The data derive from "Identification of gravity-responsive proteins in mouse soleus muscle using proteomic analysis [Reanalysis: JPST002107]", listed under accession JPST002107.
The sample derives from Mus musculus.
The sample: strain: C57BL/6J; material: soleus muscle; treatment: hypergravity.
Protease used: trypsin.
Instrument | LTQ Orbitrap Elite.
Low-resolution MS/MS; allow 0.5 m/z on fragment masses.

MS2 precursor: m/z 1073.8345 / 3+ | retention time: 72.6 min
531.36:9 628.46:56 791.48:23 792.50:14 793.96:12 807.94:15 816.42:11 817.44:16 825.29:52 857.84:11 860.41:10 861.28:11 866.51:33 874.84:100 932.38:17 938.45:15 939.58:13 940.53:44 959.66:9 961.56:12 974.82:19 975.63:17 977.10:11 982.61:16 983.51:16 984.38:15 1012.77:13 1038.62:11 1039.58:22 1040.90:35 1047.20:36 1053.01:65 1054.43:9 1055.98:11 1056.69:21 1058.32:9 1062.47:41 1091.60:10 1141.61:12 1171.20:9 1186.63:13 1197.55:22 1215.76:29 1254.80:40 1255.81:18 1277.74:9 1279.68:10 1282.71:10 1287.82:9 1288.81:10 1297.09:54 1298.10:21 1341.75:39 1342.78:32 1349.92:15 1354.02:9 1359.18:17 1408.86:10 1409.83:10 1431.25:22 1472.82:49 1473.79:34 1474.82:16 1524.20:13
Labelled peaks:
m/z 531.36: y5
m/z 628.46: y6
m/z 791.48: y7
m/z 792.50: y7 13C
m/z 825.29: b13++
m/z 874.84: b14++
m/z 938.45: y8
m/z 983.51: b16++
m/z 1039.58: y9
m/z 1040.90: b18++
m/z 1141.61: b20++
m/z 1186.63: b9
m/z 1197.55: y11
m/z 1254.80: y12
m/z 1255.81: y12 13C
m/z 1287.82: b22-H2O++
m/z 1341.75: y13
m/z 1342.78: y13 13C
m/z 1472.82: y26++ or y14
ID: C(+57.02)DIDIRK(+57.02)DLYANNVMSGGTTM(+15.99)YPGIADR 0.10; or C(+57.02)D(+57.02)IDIRKDLYANNVMSGGTTM(+15.99)YPGIADR 0.05; or C(+57.02)DID(+57.02)IRKDLYANNVMSGGTTM(+15.99)YPGIADR 0.05; or C(+57.02)DIDIRKD(+57.02)LYANNVMSGGTTM(+15.99)YPGIADR 0.05; or other 0.75
The peaks do not settle the modification site.
Measured neutral mass: 3218.482 Da